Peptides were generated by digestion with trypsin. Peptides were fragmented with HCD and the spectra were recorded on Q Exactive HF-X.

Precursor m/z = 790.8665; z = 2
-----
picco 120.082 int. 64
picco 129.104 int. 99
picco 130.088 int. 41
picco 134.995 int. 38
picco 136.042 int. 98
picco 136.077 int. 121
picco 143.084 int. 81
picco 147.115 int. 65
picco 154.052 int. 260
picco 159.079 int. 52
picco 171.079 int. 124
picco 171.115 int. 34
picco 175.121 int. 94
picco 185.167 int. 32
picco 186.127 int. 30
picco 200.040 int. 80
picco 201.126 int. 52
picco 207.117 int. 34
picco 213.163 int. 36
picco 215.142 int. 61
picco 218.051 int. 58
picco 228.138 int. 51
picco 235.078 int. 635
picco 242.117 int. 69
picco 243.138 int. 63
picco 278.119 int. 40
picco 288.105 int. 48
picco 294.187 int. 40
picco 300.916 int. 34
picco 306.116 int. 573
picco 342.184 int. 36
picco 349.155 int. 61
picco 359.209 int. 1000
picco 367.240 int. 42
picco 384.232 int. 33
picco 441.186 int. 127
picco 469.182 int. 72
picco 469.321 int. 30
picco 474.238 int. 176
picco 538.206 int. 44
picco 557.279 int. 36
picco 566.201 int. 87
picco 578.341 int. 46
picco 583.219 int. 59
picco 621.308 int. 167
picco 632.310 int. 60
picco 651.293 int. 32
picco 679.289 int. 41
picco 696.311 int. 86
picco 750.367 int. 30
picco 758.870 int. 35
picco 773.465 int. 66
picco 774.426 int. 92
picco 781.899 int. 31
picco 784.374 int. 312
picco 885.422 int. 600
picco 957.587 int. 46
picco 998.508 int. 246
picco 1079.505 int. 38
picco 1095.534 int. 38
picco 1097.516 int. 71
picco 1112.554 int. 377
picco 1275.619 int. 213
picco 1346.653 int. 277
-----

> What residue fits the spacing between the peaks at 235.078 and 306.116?
Gap of 71.038 observed, consistent with residue mass 71.037 for alanine (A).

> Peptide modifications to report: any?
Yes. On the peptide: oxidation on M2.

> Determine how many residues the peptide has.
Length: 13 residues.

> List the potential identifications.
SM[+15.9949]AYNLTYFDPSR
Assignment confidence: near certain

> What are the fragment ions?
{"Imm-F": 120.082, "Imm-Y": 136.077, "b2-CH4SO": 171.079, "y1": 175.121, "int LT": 215.142, "int NL": 228.138, "b2": 235.078, "b3-CH4SO": 242.117, "a3": 278.119, "b3-H2O": 288.105, "b3": 306.116, "y3-NH3": 342.184, "int AYN": 349.155, "y3": 359.209, "a4": 441.186, "b4": 469.182, "y4": 474.238, "b5-NH3": 566.201, "y5": 621.308, "b6-CH4SO": 632.310, "b6-NH3": 679.289, "b6": 696.311, "p-CH4SO^2": 758.870, "y6": 784.374, "y7": 885.422, "y8": 998.508, "y9-NH3": 1095.534, "y9": 1112.554, "y10": 1275.619, "y11": 1346.653}

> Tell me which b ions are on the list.
b2, b3, b4 and b6.

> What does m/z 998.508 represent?
m/z 998.508 is y8: the last 8 residues (LTYFDPSR), charge 1+.

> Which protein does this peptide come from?
Phenylalanine--tRNA ligase beta subunit (pheT, A0A1D2L887, Brochothrix thermosphacta), residues 764 to 776.

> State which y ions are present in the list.
y1, y3, y4, y5, y6, y7, y8, y9, y10 and y11.